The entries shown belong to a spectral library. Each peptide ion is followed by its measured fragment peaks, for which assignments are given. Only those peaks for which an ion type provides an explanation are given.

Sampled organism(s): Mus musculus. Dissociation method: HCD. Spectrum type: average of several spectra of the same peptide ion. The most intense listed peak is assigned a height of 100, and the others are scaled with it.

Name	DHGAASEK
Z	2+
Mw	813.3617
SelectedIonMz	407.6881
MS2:
mass=253.091, height=100 "b2+"
mass=84.081, height=77 "K-NH3 immonium"
mass=129.101, height=75 "y1-H2O+"
mass=147.112, height=62 "y1+"
mass=130.085, height=62 "y1-NH3+"
mass=110.071, height=54 "H immonium"
mass=225.096, height=49 "a2+"
mass=562.279, height=45 "y6+"
mass=102.054, height=31 "E immonium"
mass=350.172, height=24 "y7++"
mass=310.112, height=22 "b3+"
mass=381.149, height=20 "b4+"
mass=363.185, height=16 "y3+"
mass=258.143, height=16 "y2-H2O+"
mass=452.186, height=14 "b5+"
mass=235.081, height=13 "b2-H2O+"
mass=276.153, height=11 "y2+"
mass=521.206, height=11 "b6-H2O+"
mass=84.044, height=10 "E-H2O immonium"
mass=200.102, height=9 "internal-GAA"
mass=434.226, height=8 "y4+"
mass=292.101, height=8 "b3-H2O+"
mass=363.138, height=8 "b4-H2O+"
mass=539.216, height=7 "b6+"
mass=398.682, height=7 "precursor-H2O++"
mass=129.065, height=6 "internal-GA"
mass=505.257, height=6 "y5+"
mass=287.132, height=6 "internal-GAAS"
mass=195.086, height=6 "internal-HG"
mass=544.268, height=6 "y6-H2O+"
mass=217.082, height=5 "internal-SE"
mass=424.190, height=5 "a5+"
mass=353.153, height=4 "a4+"
mass=199.070, height=4 "internal-SE-H2O"
mass=101.107, height=4 "K immonium"
mass=60.045, height=4 "S immonium"
mass=337.157, height=3 "internal-HGAA"
mass=266.122, height=3 "internal-HGA"
mass=159.075, height=3 "internal-AS"
Reliability: near certain, 99%

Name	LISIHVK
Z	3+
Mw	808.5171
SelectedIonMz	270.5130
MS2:
mass=86.097, height=100 "L/I immonium"
mass=110.071, height=12 "H immonium"
mass=173.128, height=11 "internal-IS-CO"
mass=338.181, height=9 "internal-SIH"
mass=237.134, height=7 "internal-HV"
mass=383.239, height=6 "y3+"
mass=84.081, height=6 "K-NH3 immonium"
mass=583.354, height=6 "y5+"
mass=209.139, height=6 "internal-HV-CO"
mass=199.180, height=4 "a2+"
mass=129.102, height=4 "y1-H2O+"
mass=251.150, height=3 "internal-IH"
mass=130.086, height=3 "y1-NH3+"
mass=246.180, height=3 "y2+"
mass=147.113, height=3 "y1+"
mass=72.081, height=3 "V immonium"
mass=60.045, height=2 "S immonium"
mass=320.170, height=2 "internal-SIH-H2O"
mass=437.247, height=2 "internal-SIHV"
mass=201.124, height=1 "internal-IS"
mass=496.322, height=1 "y4+"
mass=350.217, height=1 "internal-IHV"
Reliability: near certain, 99%